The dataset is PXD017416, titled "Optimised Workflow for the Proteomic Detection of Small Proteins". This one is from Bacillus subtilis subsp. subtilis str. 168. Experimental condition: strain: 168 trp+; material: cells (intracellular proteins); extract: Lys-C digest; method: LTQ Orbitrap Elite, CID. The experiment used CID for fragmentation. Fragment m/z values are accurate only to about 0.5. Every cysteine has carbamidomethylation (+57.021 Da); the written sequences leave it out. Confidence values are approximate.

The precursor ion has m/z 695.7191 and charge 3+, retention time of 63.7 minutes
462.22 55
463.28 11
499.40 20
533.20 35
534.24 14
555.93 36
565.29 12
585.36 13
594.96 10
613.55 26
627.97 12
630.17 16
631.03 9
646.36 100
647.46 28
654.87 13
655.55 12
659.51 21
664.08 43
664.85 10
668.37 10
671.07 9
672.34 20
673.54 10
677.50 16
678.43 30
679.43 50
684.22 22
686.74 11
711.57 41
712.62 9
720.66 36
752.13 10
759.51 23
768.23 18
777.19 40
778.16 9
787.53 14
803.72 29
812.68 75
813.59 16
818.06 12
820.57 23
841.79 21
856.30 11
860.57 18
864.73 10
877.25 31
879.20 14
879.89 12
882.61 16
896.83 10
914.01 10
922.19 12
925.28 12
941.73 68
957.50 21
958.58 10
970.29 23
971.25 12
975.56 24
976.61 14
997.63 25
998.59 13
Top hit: DLRTVSPLDIDTIIASVEK
Estimated confidence: high, 99%
Other contenders: none close
PTMs: none; Elemental formula: C91H157N23O32; Bonds covered: 10 of 18; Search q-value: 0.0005; From protein: Pyruvate dehydrogenase E1 component subunit beta (pdhB, P21882); Position in protein: 235-253; Measured neutral mass: 2084.135 Da; Cleavage: one end was not made by the enzyme; Order taken from the database: D1-V5, P7-D9, S16-E18
Annotated peaks: y6 (646.36); b15++ (812.68); y4 (462.22); b12++ (664.08); b13-H2O++ (711.57); b14++ (777.19); b10++ (555.93); b13++ (720.66); y5 (533.20); y6 M+1 (647.46); b11++ (613.55); b9 (997.63); y9 (975.56); b18++ (970.29); y7 (759.51); b9++ (499.40); b6 (672.34); y8 (860.57); y9 M+1 (976.61); y5 M+1 (534.24); b5 (585.36); b9 M+1 (998.59); y4 M+1 (463.28)